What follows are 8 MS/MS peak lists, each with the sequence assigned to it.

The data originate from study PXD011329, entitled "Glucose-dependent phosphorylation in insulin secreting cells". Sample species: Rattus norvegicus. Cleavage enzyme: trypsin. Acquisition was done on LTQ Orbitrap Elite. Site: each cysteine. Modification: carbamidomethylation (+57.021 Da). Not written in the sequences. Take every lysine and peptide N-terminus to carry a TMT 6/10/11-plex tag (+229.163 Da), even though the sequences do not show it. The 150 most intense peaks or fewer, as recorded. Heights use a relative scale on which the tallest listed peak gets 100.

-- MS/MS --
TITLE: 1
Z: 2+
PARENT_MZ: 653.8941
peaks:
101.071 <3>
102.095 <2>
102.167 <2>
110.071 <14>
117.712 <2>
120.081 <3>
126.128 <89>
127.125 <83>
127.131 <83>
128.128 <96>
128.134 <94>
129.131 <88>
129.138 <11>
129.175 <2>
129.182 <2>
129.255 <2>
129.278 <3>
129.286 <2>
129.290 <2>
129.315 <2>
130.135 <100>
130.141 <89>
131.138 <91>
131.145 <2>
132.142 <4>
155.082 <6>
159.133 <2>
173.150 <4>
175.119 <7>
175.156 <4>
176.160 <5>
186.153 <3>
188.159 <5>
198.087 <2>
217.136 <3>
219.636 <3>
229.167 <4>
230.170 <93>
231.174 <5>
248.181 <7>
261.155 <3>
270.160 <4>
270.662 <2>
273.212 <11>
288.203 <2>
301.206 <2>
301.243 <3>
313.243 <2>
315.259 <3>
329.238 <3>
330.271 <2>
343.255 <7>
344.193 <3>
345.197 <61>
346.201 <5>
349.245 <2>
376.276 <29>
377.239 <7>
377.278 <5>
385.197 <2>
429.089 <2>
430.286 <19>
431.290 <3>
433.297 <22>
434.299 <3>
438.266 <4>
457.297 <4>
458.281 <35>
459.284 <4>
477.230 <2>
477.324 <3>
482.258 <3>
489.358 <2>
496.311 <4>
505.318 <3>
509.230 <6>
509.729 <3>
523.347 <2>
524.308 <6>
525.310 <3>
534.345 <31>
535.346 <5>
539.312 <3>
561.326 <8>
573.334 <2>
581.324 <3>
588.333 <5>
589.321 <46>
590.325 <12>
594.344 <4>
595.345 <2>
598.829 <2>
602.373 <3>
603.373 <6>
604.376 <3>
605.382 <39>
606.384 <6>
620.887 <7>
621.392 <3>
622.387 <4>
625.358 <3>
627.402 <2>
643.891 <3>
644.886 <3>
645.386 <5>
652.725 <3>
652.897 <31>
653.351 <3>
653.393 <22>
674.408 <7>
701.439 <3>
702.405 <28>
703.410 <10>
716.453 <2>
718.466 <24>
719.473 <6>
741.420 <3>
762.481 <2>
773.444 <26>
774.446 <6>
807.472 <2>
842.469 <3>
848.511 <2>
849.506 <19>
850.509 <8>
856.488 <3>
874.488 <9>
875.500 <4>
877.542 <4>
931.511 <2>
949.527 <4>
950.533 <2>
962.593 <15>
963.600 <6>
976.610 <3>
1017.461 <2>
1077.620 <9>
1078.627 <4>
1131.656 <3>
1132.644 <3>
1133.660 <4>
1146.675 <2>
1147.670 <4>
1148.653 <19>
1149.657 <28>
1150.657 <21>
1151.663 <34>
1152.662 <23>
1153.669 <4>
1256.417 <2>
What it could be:
  DIMLATGK, 99%
PTMs: only the fixed ones; Monoisotopic mass: 1305.7732 Da; Species: Rattus norvegicus
Peaks accounted for:
ion	m/z
reporter ion	126.128
reporter ion	127.125
reporter ion	127.131
reporter ion	128.128
reporter ion	128.134
reporter ion	129.131
reporter ion	129.138
reporter ion	130.135
reporter ion	130.141
reporter ion	131.138
reporter ion	131.145
reporter ion iso1	132.142
tag ion	230.170
tag ion iso1	231.174
b1	345.197
b1 iso1	346.201
y1	376.276
y1 iso1	377.278
a2	430.286
a2 iso1	431.290
y2	433.297
y2 iso1	434.299
b2	458.281
b2 iso1	459.284
y3	534.345
y3 iso1	535.346
a3	561.326
b3	589.321
b3 iso1	590.325
y4	605.382
y4 iso1	606.384
precursor-18^2	644.886
precursor-17^2	645.386
a4	674.408
y5-17	701.439
b4	702.405
b4 iso1	703.410
y5	718.466
y5 iso1	719.473
b5	773.444
b5 iso1	774.446
y6	849.506
y6 iso1	850.509
b6-18	856.488
b6	874.488
b7	931.511
y7	962.593
y7 iso1	963.600

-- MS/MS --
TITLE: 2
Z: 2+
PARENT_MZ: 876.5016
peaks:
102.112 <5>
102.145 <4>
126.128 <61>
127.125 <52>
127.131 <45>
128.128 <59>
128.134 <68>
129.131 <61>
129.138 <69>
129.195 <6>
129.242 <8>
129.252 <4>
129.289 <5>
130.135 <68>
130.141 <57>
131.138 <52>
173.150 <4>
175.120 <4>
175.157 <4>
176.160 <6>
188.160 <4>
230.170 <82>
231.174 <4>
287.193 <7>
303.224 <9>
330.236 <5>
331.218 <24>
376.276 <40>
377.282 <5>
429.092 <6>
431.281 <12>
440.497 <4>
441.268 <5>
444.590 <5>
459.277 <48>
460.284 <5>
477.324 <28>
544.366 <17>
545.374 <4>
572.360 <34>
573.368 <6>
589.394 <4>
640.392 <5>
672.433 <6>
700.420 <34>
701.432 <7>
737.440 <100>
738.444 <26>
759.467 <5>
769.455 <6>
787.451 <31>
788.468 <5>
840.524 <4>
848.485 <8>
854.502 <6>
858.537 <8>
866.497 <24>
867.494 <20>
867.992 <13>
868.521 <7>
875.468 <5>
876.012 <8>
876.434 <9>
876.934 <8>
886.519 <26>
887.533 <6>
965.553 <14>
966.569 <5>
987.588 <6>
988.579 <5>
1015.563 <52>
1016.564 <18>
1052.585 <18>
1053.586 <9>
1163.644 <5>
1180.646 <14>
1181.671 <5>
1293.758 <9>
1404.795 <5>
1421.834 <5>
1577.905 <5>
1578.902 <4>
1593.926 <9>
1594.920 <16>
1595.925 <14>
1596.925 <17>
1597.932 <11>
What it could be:
  TQIQSVEPYTK, 99%
PTMs: only the fixed ones; Monoisotopic mass: 1750.9871 Da; Species: Rattus norvegicus
Peaks accounted for:
ion	m/z
reporter ion	126.128
reporter ion	127.125
reporter ion	127.131
reporter ion	128.128
reporter ion	128.134
reporter ion	129.131
reporter ion	129.138
reporter ion	130.135
reporter ion	130.141
reporter ion	131.138
tag ion	230.170
tag ion iso1	231.174
a1	303.224
b1	331.218
y1	376.276
y1 iso1	377.282
a2	431.281
b2-18	441.268
b2	459.277
b2 iso1	460.284
y2	477.324
a3	544.366
a3 iso1	545.374
b3	572.360
b3 iso1	573.368
y3	640.392
b4	700.420
y4	737.440
y4 iso1	738.444
b5	787.451
b6	886.519
y6	965.553
b7	1015.563
b7 iso1	1016.564
y7	1052.585
y7 iso1	1053.586
y8	1180.646

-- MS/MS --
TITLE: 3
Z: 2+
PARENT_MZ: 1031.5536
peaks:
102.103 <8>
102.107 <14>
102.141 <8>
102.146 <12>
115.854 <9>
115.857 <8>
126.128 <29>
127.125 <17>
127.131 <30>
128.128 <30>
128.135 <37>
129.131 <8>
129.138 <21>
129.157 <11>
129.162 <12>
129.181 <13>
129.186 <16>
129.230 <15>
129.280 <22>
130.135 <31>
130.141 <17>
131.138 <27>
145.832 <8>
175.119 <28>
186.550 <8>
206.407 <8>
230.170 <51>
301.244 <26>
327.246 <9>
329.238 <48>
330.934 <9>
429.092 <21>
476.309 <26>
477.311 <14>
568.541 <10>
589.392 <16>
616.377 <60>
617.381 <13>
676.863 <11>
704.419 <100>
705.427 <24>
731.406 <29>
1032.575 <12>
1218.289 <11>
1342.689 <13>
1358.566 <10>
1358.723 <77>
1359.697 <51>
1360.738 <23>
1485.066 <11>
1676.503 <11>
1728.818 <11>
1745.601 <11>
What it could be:
  VFLDPNTLSDDGTVALR, 90%
PTMs: only the fixed ones; Monoisotopic mass: 2061.0945 Da; Species: Rattus norvegicus
Peaks accounted for:
ion	m/z
reporter ion	126.128
reporter ion	127.125
reporter ion	127.131
reporter ion	128.128
reporter ion	128.135
reporter ion	129.131
reporter ion	129.138
reporter ion	130.135
reporter ion	130.141
reporter ion	131.138
y1	175.119
tag ion	230.170
a1	301.244
b1	329.238
b2	476.309
b2 iso1	477.311
b3	589.392
y6	616.377
y6 iso1	617.381
b4	704.419
b4 iso1	705.427
y7	731.406

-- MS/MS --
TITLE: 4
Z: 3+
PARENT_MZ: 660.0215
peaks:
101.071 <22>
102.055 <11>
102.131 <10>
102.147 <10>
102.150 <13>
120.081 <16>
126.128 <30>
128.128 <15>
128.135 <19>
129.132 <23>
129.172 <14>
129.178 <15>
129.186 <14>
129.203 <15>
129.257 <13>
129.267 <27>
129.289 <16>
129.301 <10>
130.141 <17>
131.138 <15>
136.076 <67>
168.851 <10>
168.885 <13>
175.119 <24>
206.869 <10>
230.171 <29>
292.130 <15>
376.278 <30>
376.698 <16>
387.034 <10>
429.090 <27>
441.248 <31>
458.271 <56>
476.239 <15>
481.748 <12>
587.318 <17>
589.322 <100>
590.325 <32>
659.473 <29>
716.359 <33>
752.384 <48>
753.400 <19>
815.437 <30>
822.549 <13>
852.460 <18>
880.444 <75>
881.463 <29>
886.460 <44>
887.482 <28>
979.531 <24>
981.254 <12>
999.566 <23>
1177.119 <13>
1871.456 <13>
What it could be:
  DMLYQVLAVEEPSVR, 99%
PTMs: only the fixed ones; Monoisotopic mass: 1977.0444 Da
Peaks accounted for:
ion	m/z
immonium Q	101.071
immonium E	102.055
reporter ion	126.128
reporter ion	128.128
reporter ion	128.135
reporter ion	129.132
reporter ion	130.141
reporter ion	131.138
immonium Y	136.076
y1	175.119
tag ion	230.171
internal YQ	292.130
y4-17	441.248
y4	458.271
b2	476.239
y5	587.318
b3	589.322
b3 iso1	590.325
y6	716.359
b4	752.384
y7	815.437
b5	880.444
y8	886.460
b6	979.531
y9	999.566

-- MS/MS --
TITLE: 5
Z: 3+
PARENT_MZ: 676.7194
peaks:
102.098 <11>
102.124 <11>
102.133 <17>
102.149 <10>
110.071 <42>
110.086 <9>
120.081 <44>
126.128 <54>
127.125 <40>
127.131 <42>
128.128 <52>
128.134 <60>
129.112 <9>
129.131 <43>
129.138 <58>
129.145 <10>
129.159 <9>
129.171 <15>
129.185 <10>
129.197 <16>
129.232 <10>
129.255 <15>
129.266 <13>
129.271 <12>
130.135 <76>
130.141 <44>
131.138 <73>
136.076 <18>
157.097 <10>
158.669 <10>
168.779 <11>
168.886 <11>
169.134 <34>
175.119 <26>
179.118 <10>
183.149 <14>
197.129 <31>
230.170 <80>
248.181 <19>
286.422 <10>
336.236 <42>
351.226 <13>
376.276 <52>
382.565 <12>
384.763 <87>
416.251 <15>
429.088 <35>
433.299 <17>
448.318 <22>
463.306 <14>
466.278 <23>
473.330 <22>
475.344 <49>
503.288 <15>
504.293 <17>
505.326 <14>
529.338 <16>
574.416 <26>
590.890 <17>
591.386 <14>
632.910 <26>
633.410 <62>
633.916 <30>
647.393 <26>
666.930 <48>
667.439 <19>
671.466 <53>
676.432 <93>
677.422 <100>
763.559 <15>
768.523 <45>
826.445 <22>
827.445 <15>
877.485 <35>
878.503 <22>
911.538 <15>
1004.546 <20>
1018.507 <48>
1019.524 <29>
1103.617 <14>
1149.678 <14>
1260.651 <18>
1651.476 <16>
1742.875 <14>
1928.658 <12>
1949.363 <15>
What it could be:
  WIGSETDLEPPVVK, 99%
PTMs: only the fixed ones; Monoisotopic mass: 2027.1345 Da; Species: Rattus norvegicus
Peaks accounted for:
ion	m/z
reporter ion	126.128
reporter ion	127.125
reporter ion	127.131
reporter ion	128.128
reporter ion	128.134
reporter ion	129.131
reporter ion	129.138
reporter ion	129.145
reporter ion	130.135
reporter ion	130.141
reporter ion	131.138
tag ion	230.170
y4^2	336.236
y1	376.276
y5^2	384.763
b1	416.251
y2	475.344
b2	529.338
y3	574.416
y4	671.466
y5	768.523
b7	1018.507
b9	1260.651

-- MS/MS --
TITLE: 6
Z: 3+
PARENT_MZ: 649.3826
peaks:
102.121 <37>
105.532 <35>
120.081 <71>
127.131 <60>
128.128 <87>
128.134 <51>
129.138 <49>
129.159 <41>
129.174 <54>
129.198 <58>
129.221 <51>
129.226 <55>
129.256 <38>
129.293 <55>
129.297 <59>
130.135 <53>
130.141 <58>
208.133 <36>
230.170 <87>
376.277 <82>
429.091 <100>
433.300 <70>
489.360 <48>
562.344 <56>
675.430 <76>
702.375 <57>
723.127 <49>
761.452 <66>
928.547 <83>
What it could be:
  DNVGSLLFPVIEGK, 90%
PTMs: only the fixed ones; Monoisotopic mass: 1945.1290 Da; Species: Rattus norvegicus
Peaks accounted for:
ion	m/z
immonium F	120.081
reporter ion	127.131
reporter ion	128.128
reporter ion	128.134
reporter ion	129.138
reporter ion	130.135
reporter ion	130.141
y1	376.277
y2	433.300
y3	562.344
y4	675.430
b5	702.375
b7	928.547

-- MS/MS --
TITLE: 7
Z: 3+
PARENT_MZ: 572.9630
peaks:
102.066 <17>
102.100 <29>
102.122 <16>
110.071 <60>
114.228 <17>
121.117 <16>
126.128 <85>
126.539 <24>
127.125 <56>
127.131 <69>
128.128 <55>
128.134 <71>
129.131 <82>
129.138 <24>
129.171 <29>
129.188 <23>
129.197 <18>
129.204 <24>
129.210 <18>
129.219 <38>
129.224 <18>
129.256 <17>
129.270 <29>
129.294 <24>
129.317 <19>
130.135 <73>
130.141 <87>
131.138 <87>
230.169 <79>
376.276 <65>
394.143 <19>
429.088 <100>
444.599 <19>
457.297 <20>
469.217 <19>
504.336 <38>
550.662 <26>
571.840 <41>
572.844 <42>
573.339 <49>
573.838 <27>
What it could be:
  NLNM[+15.9949]ENDHQK, 90%
PTMs: oxidation on M4; Monoisotopic mass: 1715.8667 Da; Species: Rattus norvegicus
Peaks accounted for:
ion	m/z
immonium H	110.071
reporter ion	126.128
reporter ion	127.125
reporter ion	127.131
reporter ion	128.128
reporter ion	128.134
reporter ion	129.131
reporter ion	129.138
reporter ion	130.135
reporter ion	130.141
reporter ion	131.138
tag ion	230.169
y1	376.276
b2	457.297
y2	504.336

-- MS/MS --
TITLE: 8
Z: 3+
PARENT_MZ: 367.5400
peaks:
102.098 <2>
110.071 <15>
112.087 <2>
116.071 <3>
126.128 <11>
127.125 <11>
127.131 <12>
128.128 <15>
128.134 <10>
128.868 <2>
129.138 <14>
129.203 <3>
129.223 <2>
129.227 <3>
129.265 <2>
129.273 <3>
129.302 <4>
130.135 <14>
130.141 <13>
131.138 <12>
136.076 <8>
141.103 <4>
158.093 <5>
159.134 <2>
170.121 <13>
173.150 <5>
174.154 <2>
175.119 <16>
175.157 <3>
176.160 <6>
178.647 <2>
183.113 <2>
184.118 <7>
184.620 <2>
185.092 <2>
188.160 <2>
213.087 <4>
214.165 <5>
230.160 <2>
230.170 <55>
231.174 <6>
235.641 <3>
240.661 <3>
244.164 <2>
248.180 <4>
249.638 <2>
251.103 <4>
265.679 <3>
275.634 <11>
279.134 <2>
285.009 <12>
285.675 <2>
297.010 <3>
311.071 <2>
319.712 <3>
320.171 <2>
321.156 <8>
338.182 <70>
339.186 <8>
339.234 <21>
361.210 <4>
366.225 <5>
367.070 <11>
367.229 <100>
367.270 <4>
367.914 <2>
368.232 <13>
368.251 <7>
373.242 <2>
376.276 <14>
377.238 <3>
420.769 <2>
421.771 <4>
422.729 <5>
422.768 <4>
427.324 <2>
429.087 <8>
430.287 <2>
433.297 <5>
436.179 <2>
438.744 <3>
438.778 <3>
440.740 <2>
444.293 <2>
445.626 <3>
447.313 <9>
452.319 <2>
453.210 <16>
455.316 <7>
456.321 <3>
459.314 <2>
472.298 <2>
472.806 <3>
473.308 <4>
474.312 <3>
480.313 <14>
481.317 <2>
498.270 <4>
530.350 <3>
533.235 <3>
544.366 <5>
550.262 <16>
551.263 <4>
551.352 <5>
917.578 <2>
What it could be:
  HLAPDYR, 99%
PTMs: only the fixed ones; Monoisotopic mass: 1099.5977 Da
Peaks accounted for:
ion	m/z
immonium H	110.071
immonium R-17	112.087
reporter ion	126.128
reporter ion	127.125
reporter ion	127.131
reporter ion	128.128
reporter ion	128.134
reporter ion	129.138
reporter ion	130.135
reporter ion	130.141
reporter ion	131.138
immonium Y	136.076
y1-17	158.093
y1	175.119
b1^2	184.118
b1^2 iso1	184.620
internal PD-28	185.092
internal PD	213.087
tag ion	230.170
tag ion iso1	231.174
b2^2	240.661
y4^2	275.634
y2-18	320.171
y2-17	321.156
y2	338.182
y2 iso1	339.186
a1	339.234
y3-17	436.179
a2	452.319
y3	453.210
b2	480.313
b2 iso1	481.317
y4-17	533.235
y4	550.262
y4 iso1	551.263
b3	551.352